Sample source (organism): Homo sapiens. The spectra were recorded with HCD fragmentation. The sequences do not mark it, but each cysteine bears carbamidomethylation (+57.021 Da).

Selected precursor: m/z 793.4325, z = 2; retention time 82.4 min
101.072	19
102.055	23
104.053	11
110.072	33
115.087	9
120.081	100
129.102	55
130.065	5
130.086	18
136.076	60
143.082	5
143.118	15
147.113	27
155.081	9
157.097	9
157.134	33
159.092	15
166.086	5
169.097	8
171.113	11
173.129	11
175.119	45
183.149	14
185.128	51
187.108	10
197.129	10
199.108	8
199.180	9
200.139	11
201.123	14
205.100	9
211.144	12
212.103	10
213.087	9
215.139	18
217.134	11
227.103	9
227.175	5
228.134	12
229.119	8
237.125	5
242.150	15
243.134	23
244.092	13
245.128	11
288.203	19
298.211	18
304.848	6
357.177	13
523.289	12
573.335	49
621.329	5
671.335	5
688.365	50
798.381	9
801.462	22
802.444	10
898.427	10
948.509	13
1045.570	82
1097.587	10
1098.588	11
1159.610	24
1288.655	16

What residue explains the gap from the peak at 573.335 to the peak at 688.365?
The gap amounts to 115.030; the matching residue is asparagine (N) with deamidation at residue mass 115.027.

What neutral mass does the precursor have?
M = (m/z − 1.00728) × 2 = 1584.850 Da.

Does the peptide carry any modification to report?
Yes, deamidation on N9.

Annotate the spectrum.
  175.119 y1 +R
  288.203 y2 +I
  573.335 y5 +GEV
  688.365 y6 +N(deam)
  948.509 y8 +FL
  1045.570 y9 +P
  523.289 y9++
  1159.610 y10 +N
  1288.655 y11 +E
  185.128 b2 +AI
  298.211 b3 +I
  671.335 y6-NH3
  621.329 b6-NH3
  157.134 a2
  199.180 internal II-CO
  201.123 internal LN(deam)-CO
  212.103 internal NP
  215.139 internal IE-CO
  217.134 internal PF-CO
  227.175 internal II
  229.119 internal LN(deam)
  243.134 internal IE
  244.092 internal EN
  245.128 internal PF
  357.177 internal IEN
  102.055 imm. E
  120.081 imm. F

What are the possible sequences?
1. AIIENPFLN(deam)GEVIR	0.99

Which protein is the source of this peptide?
3-hydroxyacyl-CoA dehydrogenase type-2 (HSD17B10, Q99714), residues 239 to 252.